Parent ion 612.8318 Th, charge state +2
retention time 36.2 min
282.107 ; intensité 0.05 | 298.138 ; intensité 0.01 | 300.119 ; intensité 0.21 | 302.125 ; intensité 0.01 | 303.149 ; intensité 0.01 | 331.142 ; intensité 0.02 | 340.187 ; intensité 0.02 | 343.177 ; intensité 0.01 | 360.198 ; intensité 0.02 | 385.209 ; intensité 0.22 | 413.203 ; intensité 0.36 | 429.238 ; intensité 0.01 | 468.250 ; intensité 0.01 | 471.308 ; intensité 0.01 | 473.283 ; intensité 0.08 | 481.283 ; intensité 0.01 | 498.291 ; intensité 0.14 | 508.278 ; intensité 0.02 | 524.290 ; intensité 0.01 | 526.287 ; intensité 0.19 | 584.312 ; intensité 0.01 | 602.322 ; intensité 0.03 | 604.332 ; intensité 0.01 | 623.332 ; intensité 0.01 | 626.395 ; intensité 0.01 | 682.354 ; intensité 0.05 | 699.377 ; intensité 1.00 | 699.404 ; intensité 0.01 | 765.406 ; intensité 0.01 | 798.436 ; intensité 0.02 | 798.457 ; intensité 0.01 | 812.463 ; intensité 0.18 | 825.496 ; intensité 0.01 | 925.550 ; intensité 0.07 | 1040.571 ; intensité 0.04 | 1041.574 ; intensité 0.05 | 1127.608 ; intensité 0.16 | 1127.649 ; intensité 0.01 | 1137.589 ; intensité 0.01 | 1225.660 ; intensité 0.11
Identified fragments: 360.198 y_3 +QGR, 473.283 y_4 +L, 602.322 y_5 +E, 699.377 y_6 +P, 812.463 y_7 +L, 925.550 y_8 +L, 1040.571 y_9 +D, 1127.608 y_10 +S, 300.119 b_3 +PSD, 413.203 b_4 +L, 526.287 b_5 +L, 623.332 b_6 +P, 343.177 y_3-NH3, 584.312 y_5-H2O, 682.354 y_6-NH3, 282.107 b_3-H2O, 508.278 b_5-H2O, 385.209 a_4, 498.291 a_5, 340.187 int LPE, 1041.574 y_9+i
Potential peptides:
- PSDLLPELQGR (0.99)
Mods: none
Formula: C53H89N15O18
Intensity explained: 90%
Cleavages seen: 8 of 10
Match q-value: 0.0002
From protein: ATP-dependent protease ATPase subunit HslU (hslU, B8GW06)
Species: Caulobacter vibrioides
Precursor neutral mass: 1223.649 Da
Order not shown by the fragments: Q9-R11

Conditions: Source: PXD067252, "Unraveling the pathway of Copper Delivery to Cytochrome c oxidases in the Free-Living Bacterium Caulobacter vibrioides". Species sampled: Caulobacter vibrioides NA1000. Sample conditions: strain: NA1000; material: whole cells. Digestion of the proteins employed trypsin. Data were collected on timsTOF Pro.